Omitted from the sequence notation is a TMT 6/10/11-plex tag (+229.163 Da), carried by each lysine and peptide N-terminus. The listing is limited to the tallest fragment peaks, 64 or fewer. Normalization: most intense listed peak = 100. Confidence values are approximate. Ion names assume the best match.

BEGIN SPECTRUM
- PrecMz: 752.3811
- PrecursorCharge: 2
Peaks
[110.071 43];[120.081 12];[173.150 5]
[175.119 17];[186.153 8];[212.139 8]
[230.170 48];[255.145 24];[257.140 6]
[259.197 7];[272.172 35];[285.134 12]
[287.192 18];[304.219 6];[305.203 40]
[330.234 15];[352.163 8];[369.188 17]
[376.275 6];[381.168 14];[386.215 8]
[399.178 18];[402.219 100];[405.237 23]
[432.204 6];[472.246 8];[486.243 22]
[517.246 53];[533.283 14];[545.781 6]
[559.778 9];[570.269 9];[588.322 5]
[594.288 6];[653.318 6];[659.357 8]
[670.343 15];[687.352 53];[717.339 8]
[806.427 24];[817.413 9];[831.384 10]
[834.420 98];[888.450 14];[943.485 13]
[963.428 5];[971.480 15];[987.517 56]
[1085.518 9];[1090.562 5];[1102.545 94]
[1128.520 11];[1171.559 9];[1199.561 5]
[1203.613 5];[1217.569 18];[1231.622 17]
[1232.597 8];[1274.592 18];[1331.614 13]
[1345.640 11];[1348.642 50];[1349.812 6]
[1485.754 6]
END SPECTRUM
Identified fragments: 110.071 imm H, 120.081 imm F, 175.119 y_1, 230.170 cleaved tag, 255.145 y_2-NH3, 257.140 int. FH-CO, 259.197 a_1, 272.172 y_2, 285.134 int. FH, 287.192 b_1, 369.188 y_3-NH3, 386.215 y_3, 399.178 int. HFN, 402.219 b_2, 432.204 int. FHF, 486.243 b_7^2, 517.246 b_3, 533.283 y_4, 559.778 b_8^2, 653.318 y_5-NH3, 659.357 a_5, 670.343 y_5, 687.352 b_5, 806.427 a_6, 817.413 y_6, 834.420 b_6, 888.450 y_7, 943.485 a_7, 971.480 b_7, 987.517 y_8, 1085.518 y_9-NH3, 1102.545 y_9, 1199.561 y_10-H2O, 1217.569 y_10, 1232.597 b_9
Sequences that fit:
1. GN(+0.98)DVAFHFNPR (confidence 0.99)
Calculated monoisotopic mass: 1502.7469 Da
Bond coverage: 10 of 10
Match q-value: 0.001
Measured neutral mass: 1502.748 Da

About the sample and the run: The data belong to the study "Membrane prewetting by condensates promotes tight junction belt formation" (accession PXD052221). Material from Canis lupus familiaris was analysed. Conditions of this sample: strain: MDCK-II. Protease: trypsin. Source instrument: Orbitrap Fusion Lumos.